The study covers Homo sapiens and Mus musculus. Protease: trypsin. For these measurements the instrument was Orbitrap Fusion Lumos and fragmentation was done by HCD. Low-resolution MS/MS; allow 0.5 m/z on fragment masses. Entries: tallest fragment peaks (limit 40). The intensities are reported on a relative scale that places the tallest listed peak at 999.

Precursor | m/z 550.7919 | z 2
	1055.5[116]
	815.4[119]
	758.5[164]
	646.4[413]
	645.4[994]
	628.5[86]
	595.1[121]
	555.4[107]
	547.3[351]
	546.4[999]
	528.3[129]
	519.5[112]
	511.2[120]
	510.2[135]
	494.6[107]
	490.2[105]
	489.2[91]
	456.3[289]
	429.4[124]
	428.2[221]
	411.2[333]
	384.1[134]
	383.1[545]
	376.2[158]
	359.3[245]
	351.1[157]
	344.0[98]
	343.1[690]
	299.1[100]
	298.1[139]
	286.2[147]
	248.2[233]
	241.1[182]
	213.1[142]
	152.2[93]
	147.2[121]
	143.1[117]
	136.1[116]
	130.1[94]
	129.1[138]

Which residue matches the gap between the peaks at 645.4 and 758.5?
The gap equals 113.1 and corresponds to leucine or isoleucine (L/I), which has a residue mass of 113.1.

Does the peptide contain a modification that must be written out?
Yes. To be listed: N-ethylmaleimide on C1.

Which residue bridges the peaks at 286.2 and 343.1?
The separation is 56.9, consistent with glycine (G) at residue mass 57.0.

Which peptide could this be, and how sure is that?
C[+125.0477]GGIVGIQTK
Assignment confidence: 0.99
Other candidates: none close

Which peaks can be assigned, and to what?
y1-H2O = 129.1, y1 = 147.2, y2 = 248.2, b2 = 286.2, b3 = 343.1, y3-NH3 = 359.3, y3 = 376.2, a4 = 428.2, b4 = 456.3, y4 = 489.2, y5-H2O = 528.3, y5 = 546.4, y5 M+1 = 547.3, b5 = 555.4, y6 = 645.4, y6 M+1 = 646.4, y7 = 758.5, y8 = 815.4

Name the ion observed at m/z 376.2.
What appears at m/z 376.2 is y3, namely the last 3 residues (QTK), charge 1+.

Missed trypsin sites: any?
Missed cleavages: none.